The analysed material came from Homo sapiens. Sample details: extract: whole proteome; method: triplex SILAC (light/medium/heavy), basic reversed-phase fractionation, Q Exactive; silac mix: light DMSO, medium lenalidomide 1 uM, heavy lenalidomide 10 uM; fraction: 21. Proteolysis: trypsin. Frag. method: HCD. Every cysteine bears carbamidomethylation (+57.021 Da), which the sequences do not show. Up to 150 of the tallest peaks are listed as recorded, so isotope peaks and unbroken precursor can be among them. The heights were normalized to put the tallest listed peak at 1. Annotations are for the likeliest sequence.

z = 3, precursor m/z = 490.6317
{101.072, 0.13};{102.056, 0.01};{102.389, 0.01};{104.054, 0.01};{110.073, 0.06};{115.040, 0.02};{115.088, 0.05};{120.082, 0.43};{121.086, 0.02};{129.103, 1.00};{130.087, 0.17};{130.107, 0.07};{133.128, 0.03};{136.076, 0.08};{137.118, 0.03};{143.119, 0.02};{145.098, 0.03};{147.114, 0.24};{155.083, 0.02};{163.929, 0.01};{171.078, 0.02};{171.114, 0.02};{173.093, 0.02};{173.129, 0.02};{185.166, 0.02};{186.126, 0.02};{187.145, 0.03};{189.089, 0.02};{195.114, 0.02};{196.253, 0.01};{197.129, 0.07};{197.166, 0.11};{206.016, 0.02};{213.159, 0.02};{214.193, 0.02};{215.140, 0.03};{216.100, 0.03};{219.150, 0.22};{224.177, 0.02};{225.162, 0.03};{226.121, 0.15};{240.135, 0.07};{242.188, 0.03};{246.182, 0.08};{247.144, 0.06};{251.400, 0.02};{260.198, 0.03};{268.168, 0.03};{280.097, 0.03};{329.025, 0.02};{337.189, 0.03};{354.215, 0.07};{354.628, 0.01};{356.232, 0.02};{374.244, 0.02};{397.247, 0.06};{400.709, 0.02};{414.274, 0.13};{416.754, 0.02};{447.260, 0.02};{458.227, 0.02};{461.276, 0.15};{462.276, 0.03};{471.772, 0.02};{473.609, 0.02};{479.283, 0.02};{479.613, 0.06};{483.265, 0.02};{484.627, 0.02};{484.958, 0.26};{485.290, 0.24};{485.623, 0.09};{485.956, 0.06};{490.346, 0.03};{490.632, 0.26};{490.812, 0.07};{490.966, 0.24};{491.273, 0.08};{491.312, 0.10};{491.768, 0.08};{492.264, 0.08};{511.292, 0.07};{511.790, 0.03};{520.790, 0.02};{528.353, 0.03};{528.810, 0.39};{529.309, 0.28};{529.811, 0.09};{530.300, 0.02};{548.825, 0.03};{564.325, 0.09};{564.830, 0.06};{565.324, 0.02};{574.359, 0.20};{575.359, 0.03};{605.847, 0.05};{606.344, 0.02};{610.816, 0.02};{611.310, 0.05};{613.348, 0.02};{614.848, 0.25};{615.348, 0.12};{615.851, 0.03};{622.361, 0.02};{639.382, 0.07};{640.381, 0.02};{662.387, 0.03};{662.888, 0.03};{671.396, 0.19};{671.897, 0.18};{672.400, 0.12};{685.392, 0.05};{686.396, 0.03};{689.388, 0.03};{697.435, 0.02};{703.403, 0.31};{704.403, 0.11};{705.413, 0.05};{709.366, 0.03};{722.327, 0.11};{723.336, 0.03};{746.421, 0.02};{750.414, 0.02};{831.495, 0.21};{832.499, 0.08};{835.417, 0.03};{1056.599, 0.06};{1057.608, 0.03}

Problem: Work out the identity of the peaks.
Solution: 147.114: y1 | 246.182: y2 | 374.244: y3 | 461.276: y4 | 574.359: y5 | 703.403: y6 | 831.495: y7 | 1056.599: y9 | 528.810: y9++ | 564.325: y10++ | 614.848: y11++ | 671.396: y12++ | 242.188: b2 | 414.274: b4 | 639.382: b6 | 548.825: b10++ | 662.387: b12++ | 129.103: y1-H2O | 130.087: y1-NH3 | 356.232: y3-H2O | 685.392: y6-H2O | 471.772: y8-NH3++ | 605.847: y11-H2O++ | 224.177: b2-H2O | 225.162: b2-NH3 | 397.247: b4-NH3 | 622.361: b6-NH3 | 214.193: a2 | 484.627: p-H2O+++ | 484.958: p-NH3+++ | 490.632: p+++ | 145.098: int. TA-CO | 155.083: int. TA-H2O | 173.093: int. TA | 187.145: int. LT-CO | 197.129: int. LT-H2O | 215.140: int. LT | 216.100: int. SQ | 226.121: int. PQ | 354.215: int. PQK | 458.227: int. ELSQ | 101.072: immonium Q | 102.056: immonium E | 130.107: y1-H2O isotope | 462.276: y4 isotope | 485.290: p-NH3+++ isotope | 485.623: p-NH3+++ 2nd isotope | 485.956: p-NH3+++ 3rd isotope | 490.966: p+++ isotope | 529.309: y9++ isotope | 529.811: y9++ 2nd isotope | 564.830: y10++ isotope | 575.359: y5 isotope | 606.344: y11-H2O++ isotope | 615.348: y11++ isotope | 615.851: y11++ 2nd isotope | 640.381: b6 isotope | 662.888: b12++ isotope | 671.897: y12++ isotope | 672.400: y12++ 2nd isotope | 686.396: y6-H2O isotope | 704.403: y6 isotope | 832.499: y7 isotope | 1057.608: y9 isotope

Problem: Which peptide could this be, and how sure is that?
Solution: KLTAPQKELSQVK
Estimated confidence: 0.99